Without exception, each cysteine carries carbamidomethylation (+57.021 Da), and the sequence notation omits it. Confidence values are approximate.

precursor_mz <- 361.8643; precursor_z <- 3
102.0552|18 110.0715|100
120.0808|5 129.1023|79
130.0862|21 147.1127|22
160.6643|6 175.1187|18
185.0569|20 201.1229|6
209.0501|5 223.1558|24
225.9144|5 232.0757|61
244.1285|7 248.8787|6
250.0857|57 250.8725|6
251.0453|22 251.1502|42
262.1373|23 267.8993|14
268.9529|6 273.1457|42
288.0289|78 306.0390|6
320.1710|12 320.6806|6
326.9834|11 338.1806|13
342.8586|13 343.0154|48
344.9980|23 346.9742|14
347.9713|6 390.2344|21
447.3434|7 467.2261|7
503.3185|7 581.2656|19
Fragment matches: 147.11 = y1; 262.14 = y2; 390.23 = y3; 503.32 = y4; 251.15 = b2; 338.18 = b3; 467.23 = b4; 581.27 = b5; 129.10 = y1-H2O; 130.09 = y1-NH3; 244.13 = y2-H2O; 320.17 = b3-H2O; 223.16 = a2; 102.06 = immonium E; 110.07 = immonium H
Sequence: HLSENIKDK (99%)
Error: -0.9 ppm; Bond coverage: 7 of 8; Taxon: Homo sapiens; Observed mass: 1082.571 Da

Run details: Biological source: Homo sapiens. The peptides come from proteins digested with trypsin. Fragmentation by HCD.